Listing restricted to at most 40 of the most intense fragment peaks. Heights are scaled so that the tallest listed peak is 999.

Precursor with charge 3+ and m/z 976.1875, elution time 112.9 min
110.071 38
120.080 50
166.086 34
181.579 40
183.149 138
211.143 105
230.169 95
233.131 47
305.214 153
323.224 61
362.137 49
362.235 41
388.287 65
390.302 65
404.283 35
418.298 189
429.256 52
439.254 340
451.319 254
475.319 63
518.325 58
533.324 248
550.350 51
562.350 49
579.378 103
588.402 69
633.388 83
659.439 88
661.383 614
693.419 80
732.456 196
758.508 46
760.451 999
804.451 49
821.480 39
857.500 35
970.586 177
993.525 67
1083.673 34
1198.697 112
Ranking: {"[TMTpro]-IDQVPIIDVM[Oxidation]INDFGDQNQK[TMTpro]": "high"}
PTMs: a TMTpro tag on the N-terminus, oxidation on M10 and a TMTpro tag on K20; Formula: C116[13C]14H210N28[15N]4O41S; Monoisotopic mass: 2925.5403 Da; Error: +0.1 ppm; Measured neutral mass: 2925.541 Da; Order not shown by the fragments: V9-F14, G15-D16
Matched peaks:
m/z 120.08: imm(F)
m/z 183.15: internal-PI-CO
m/z 211.14: internal-PI
m/z 305.21: whole tag
m/z 362.14: internal-DVM[Oxidation]
m/z 390.30: a1
m/z 418.30: b1
m/z 439.25: internal-PIID
m/z 451.32: y1
m/z 533.32: b2
m/z 562.35: y2-NH3
m/z 579.38: y2
m/z 633.39: a3
m/z 661.38: b3
m/z 693.42: y3
m/z 732.46: a4
m/z 760.45: b4
m/z 804.45: y4-NH3
m/z 821.48: y4
m/z 857.50: b5
m/z 970.59: b6
m/z 993.53: y6
m/z 1083.67: b7
m/z 1198.70: b8

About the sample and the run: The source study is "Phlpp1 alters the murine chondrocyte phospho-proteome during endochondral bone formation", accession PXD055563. The origin of the sample is Mus musculus. Sample details: material: chondrocytes; extract: total protein (unenriched); fraction: 03. Digest: trypsin. The experiment used Orbitrap Fusion Lumos as its mass spectrometer.